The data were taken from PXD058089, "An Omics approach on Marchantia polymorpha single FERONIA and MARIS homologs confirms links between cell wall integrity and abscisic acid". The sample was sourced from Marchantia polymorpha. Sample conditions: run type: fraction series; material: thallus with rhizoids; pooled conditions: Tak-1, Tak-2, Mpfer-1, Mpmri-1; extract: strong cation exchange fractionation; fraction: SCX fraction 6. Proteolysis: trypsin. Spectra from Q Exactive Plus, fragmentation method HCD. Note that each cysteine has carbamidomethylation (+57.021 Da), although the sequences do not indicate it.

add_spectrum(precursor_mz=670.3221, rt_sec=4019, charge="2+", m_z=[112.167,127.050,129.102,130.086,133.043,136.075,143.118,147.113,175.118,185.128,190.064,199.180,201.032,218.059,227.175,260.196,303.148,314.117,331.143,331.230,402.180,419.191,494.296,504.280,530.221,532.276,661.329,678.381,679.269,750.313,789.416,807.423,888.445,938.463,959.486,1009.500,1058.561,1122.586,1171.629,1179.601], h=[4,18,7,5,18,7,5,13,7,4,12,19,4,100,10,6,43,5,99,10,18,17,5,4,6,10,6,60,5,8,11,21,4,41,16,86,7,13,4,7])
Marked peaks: y1-H2O (129.102); y1-NH3 (130.086); a1 (133.043); Y immonium (136.075); y1 (147.113); internal-IA (185.128); a2 (190.064); b2 (218.059); y2 (260.196); a3 (303.148); b3 (331.143); y3 (331.230); b4 (402.180); internal-PSYA (419.191); y4 (494.296); internal-PSYAI (532.276); y6 (678.381); y7-H2O (789.416); y7 (807.423); y8 (938.463); y9 (1009.500); y10 (1122.586); y11 (1179.601)
First choice: CGIAMEPSYAIK (prob. 99%)
Elemental formula: C58H94N14O18S2 | Precursor mass error: -1.2 ppm | Bond coverage: 10 of 11 | Species: Marchantia polymorpha | Observed mass: 1338.630 Da | Residues the ladder does not order: P7-S8